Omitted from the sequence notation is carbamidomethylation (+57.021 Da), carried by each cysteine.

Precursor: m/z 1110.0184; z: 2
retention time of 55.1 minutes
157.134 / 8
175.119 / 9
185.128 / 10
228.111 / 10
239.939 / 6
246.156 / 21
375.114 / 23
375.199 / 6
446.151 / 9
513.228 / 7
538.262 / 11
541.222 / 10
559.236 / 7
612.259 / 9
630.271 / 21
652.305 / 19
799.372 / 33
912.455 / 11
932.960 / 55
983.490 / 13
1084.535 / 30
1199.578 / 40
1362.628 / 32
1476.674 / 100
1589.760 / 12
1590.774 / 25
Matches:
* ALSGDDAINYDTALFNYEAR | very strong, 99%
PTMs: none | Theoretical neutral mass: 2218.0178 Da | Error: +2.0 ppm | Intensity explained: 79% | Bonds covered: 15 of 19 | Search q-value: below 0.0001 | Taxon: Caulobacter vibrioides | Neutral mass: 2218.022 Da | Residues the ladder does not order: A1-L2, S3-D6
Ion assignments: 1476.674 [y12], 1199.578 [y10], 799.372 [y6], 1362.628 [y11], 1084.535 [y9], 375.114 [internal-SGDD], 246.156 [y2], 630.271 [b7], 652.305 [y5], 983.490 [y8], 1589.760 [y13], 912.455 [y7], 538.262 [y4], 541.222 [b6-H2O], 185.128 [b2], 175.119 [y1], 612.259 [b7-H2O], 157.134 [a2], 559.236 [b6], 375.199 [y3]

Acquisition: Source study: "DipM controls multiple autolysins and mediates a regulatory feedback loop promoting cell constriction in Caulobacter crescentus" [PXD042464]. Source organism: Caulobacter vibrioides. The study maps protein interaction partners of the cell-division regulator DipM and its autolysin targets in Caulobacter crescentus by crosslinking co-immunoprecipitation and mass spectrometry. These runs belong to the SdpA-FLAG bait experiment, in which the FLAG-tagged lytic transglycosylase SdpA is compared with an untagged SdpA control strain. Recorded for this sample: strain: NA1000 derivative; material: cells; extract: anti-FLAG co-immunoprecipitation after formaldehyde crosslinking. The protease used was trypsin. Run on Q Exactive Plus, fragmented with HCD.